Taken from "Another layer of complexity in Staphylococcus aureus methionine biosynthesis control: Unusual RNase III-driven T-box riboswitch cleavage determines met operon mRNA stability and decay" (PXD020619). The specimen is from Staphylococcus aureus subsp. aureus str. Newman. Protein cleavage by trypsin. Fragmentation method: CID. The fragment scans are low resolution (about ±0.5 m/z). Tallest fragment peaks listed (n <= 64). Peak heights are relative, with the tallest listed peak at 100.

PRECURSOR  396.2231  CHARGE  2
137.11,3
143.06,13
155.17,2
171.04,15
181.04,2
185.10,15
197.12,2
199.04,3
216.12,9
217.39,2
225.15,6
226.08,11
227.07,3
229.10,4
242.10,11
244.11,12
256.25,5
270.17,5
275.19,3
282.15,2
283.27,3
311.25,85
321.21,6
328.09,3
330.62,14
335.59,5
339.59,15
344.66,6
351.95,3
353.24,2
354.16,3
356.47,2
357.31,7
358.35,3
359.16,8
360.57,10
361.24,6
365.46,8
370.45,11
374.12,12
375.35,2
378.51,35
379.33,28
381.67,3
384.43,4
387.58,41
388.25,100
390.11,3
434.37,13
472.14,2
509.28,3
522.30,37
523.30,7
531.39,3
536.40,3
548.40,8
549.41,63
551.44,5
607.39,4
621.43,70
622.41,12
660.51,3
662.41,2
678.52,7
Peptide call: AVVEHAR(+10) - very likely
PTMs: a heavy SILAC label on R7; Elemental formula: C27[13C]6H56N8[15N]4O10; Theoretical neutral mass: 790.4325 Da; Intensity explained: 40%; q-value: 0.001; Source protein: Acetyltransferase, GNAT family protein (NWMN_2419, A0A0H3KAG0); Position in protein: 62-68; Organism: Staphylococcus aureus; Measured neutral mass: 790.432 Da; Order not fixed by the main ion series: A1-V2, E4-H5
Explained peaks: 143.06 [a2], 171.04 [b2], 185.10 [y1], 242.10 [a3], 256.25 [y2], 270.17 [b3], 311.25 [y5^2], 387.58 [precursor-H2O^2], 522.30 [y4], 523.30 [y4 13C], 536.40 [b5], 607.39 [b6], 621.43 [y5], 622.41 [y5 13C]